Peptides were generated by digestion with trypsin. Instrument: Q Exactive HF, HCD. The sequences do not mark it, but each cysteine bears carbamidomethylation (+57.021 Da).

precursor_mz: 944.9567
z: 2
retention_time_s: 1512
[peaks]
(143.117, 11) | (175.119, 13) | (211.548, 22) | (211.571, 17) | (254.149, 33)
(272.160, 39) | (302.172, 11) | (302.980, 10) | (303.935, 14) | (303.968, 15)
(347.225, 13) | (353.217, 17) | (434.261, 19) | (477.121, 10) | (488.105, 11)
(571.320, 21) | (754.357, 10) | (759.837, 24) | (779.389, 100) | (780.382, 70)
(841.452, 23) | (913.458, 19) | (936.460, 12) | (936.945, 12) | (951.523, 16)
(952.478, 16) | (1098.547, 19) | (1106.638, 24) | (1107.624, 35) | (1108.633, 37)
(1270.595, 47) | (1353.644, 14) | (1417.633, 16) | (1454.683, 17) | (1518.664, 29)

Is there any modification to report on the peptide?
Yes, the peptide has oxidation on M6.

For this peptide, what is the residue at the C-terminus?
Lysine, written K.

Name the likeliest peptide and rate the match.
AVTVTM(ox)GDEQGNVHSSLK
P(correct): 0.99

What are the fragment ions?
a2	143.117
b3-H2O	254.149
b3	272.160
int. TVT	302.172
y3	347.225
b4-H2O	353.217
y4	434.261
y5	571.320
y14^2	759.837
y8	841.452
precursor-NH3^2	936.460
y9-NH3	952.478
y10	1098.547
y12	1270.595
y13	1417.633
y14-CH4SO	1454.683
y14	1518.664

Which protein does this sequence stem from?
Ryanodine receptor 1 (Ryr1, E9PZQ0), residues 1472 to 1489.

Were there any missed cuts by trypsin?
Zero.

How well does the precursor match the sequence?
Referenced to the computed m/z of 944.9571, the error is -0.4 ppm.

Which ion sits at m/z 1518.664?
The signal at m/z 1518.664 corresponds to y14, namely the last 14 residues (TMGDEQGNVHSSLK), charge 1+.